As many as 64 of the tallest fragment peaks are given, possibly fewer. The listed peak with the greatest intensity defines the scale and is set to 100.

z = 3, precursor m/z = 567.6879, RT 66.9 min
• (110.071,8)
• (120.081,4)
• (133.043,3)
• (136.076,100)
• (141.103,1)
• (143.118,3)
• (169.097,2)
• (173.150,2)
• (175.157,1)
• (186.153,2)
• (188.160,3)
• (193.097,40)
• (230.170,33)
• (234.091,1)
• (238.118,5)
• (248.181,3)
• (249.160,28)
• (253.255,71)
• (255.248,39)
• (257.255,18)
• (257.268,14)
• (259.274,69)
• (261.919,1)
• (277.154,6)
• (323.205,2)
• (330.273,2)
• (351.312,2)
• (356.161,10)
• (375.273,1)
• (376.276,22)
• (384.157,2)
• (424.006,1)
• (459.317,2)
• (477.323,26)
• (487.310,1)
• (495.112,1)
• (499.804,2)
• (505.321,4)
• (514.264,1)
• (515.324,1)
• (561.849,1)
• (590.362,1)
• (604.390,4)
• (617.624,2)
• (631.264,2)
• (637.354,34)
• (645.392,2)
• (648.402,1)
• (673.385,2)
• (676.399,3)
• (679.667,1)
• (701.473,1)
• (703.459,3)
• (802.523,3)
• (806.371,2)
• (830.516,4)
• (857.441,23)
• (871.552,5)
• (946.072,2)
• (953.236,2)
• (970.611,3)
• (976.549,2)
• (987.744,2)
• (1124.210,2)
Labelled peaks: 230.170 is intact tag, 376.276 is y1, 487.310 is y2-H2O, 499.804 is b5 2+, 505.321 is y2, 590.362 is b7-NH3 2+, 604.390 is y3, 701.473 is b2, 703.459 is y4, 802.523 is a3, 830.516 is b3, 871.552 is y6
Peptide candidates:
1. (+229.16)-K(+229.16)NEPAVVEK(+229.16) (90%)
Mods: a TMT 6/10/11-plex tag on the N-terminus, a TMT 6/10/11-plex tag on K1 and a TMT 6/10/11-plex tag on K9; Bond coverage: 6 of 8; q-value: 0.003; Protein match: STE20-like kinase (MGAL_10B065022, A0A8B6CCH4); Protein's organism: Mytilus galloprovincialis; Neutral mass: 1700.042 Da; Residues the ladder does not order: K1-N2, P4-A5

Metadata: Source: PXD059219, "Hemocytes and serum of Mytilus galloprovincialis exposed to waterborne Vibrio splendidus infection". Source species: Mytilus galloprovincialis. The sample: run type: fraction series; material: hemocytes; tmt mix: 5 control and 5 Vibrio splendidus infected pools; fraction: high pH fraction 5. The sample was digested using trypsin. Run on LTQ Orbitrap Elite.